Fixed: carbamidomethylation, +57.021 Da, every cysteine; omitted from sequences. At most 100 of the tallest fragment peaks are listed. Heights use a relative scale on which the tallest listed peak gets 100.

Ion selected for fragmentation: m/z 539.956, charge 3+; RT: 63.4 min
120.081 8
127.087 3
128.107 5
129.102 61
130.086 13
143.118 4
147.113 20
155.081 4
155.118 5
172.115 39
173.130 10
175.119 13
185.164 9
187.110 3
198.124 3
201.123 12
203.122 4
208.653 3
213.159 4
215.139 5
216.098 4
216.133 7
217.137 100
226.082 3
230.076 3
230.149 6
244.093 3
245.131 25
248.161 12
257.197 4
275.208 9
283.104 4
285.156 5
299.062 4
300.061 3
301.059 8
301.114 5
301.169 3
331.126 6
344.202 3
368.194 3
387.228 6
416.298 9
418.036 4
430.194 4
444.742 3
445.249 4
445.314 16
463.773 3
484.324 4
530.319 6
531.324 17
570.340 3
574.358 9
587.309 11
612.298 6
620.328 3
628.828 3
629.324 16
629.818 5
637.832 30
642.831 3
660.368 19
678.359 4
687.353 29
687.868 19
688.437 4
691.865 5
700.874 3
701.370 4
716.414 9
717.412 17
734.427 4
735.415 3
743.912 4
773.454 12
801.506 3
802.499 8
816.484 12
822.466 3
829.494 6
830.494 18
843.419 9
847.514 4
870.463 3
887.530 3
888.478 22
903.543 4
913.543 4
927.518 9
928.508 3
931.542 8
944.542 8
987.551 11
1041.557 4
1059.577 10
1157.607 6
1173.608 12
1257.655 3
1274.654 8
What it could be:
1. MIVTNDQELEGLKK [99%]
Modifications: none
Elemental formula: C69H120N18O24S
Calculated mass: 1616.8444 Da
Explained intensity: 44%
Cleavages seen: 11 of 13
Protein: Methionine aminopeptidase (map, A0ABN3Z8L6)
Residues: 1-14
Fragment annotation:
217.14 → a2
129.10 → y1-H2O
637.83 → y11++
245.13 → b2
147.11 → y1
629.32 → y11-NH3++
445.31 → y4
130.09 → y1-NH3
1173.61 → y10
816.48 → y7
587.31 → y10++
1059.58 → y9
927.52 → y8-NH3
275.21 → y2
574.36 → y5
944.54 → y8
1274.65 → y11
331.13 → internal-TND
445.25 → b4
743.91 → y13++
678.36 → y12-H2O++
257.20 → y2-H2O
1041.56 → y9-H2O
430.19 → internal-VTND
628.83 → y11-H2O++
463.77 → y8-H2O++
344.20 → b3
Apparently also in the isolation window: SKENGLVDLEDLKR/3 at m/z 539.29, with y1 175.12, b2 216.13, y3 416.30, y4 531.32, y5 660.37, y6 773.45, b8 843.42, y7 888.48, y8 987.55

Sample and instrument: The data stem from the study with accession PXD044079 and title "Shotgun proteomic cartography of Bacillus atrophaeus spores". The specimen is from Bacillus atrophaeus ATCC 9372. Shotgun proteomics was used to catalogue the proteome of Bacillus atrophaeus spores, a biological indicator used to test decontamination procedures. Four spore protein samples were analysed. Experimental condition: strain: ATCC 9372; material: spores; extract: SDS-PAGE single band, trypsin digest. The digestion used trypsin. The mass spectrometer was Q Exactive HF.